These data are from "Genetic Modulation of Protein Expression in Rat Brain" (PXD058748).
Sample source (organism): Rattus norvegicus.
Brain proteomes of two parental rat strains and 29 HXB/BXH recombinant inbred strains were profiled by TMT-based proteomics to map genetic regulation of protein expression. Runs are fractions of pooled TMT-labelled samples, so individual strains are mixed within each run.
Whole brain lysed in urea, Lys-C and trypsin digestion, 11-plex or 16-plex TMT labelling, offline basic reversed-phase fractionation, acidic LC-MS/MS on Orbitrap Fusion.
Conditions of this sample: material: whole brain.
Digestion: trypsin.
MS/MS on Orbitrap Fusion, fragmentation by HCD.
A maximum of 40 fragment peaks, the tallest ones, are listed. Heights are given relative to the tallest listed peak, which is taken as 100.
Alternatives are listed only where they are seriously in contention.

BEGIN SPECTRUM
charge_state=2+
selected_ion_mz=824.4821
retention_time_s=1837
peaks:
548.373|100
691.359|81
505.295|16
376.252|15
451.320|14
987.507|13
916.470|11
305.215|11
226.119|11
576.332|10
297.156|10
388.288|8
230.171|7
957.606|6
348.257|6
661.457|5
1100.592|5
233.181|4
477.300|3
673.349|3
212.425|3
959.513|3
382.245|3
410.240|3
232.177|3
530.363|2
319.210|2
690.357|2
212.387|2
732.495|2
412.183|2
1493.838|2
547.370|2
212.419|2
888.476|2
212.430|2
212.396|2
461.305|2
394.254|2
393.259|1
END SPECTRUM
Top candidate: (tmtpro)-AEADPQAIPK(tmtpro) 99%
Mods: a TMTpro tag on the N-terminus and a TMTpro tag on K10
Theoretical neutral mass: 1646.9489 Da
Matched intensity: 87%
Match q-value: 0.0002
Source protein: Methyl-CpG-binding protein 2 (Mecp2, Q00566)
Position in protein: 257-266
Order not fixed by the main ion series: P5-Q6
Marked peaks: 548.373 y2; 691.359 b4; 505.295 b2; 376.252 b1; 451.320 y1; 987.507 b7; 916.470 b6; 305.215 cleaved tag; 226.119 int PQ; 576.332 b3; 297.156 int PQA; 957.606 y6; 348.257 a1; 661.457 y3; 1100.592 b8; 477.300 a2; 673.349 b4-H2O; 959.513 a7; 410.240 int PQAI; 530.363 y2-H2O; 732.495 y4; 412.183 int ADPQ; 888.476 a6